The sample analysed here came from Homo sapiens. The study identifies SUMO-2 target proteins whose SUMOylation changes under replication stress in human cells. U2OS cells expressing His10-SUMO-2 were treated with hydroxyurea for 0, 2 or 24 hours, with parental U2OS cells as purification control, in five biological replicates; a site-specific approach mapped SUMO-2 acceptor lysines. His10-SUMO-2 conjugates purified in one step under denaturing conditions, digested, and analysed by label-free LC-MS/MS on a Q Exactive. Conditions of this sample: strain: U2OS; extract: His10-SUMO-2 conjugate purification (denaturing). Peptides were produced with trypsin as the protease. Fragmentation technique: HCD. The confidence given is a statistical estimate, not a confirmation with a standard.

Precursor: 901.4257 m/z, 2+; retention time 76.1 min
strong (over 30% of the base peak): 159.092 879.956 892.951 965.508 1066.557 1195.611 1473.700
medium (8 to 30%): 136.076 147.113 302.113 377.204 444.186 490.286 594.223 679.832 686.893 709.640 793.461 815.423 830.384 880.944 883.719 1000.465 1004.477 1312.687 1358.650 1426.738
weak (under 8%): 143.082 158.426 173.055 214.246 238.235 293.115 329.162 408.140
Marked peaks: 147.113 is y1 | 793.461 is y6 | 965.508 is y8 | 1066.557 is y9 | 1195.611 is y10 | 1358.650 is y11 | 679.832 is y11^2 | 1473.700 is y12 | 830.384 is y13^2 | 143.082 is b1 | 329.162 is b2 | 444.186 is b3 | 173.055 is internal-GD | 293.115 is internal-YE | 302.113 is internal-WD | 408.140 is internal-DYE | 594.223 is internal-WDYE | 136.076 is imm. Y | 159.092 is imm. W
Rank 1: [Carbamyl]-VWDYETGDFERTLK
Match confidence: 0.99
PTMs: carbamylation on the N-terminus; Elemental formula: C81H116N20O27; Calculated mass: 1800.8319 Da; Precursor error: +2.8 ppm; Explained intensity: 58%; Source protein: Platelet-activating factor acetylhydrolase IB subunit beta (PAFAH1B1, P43034); Residues the ladder does not order: G7-D8, F9-L13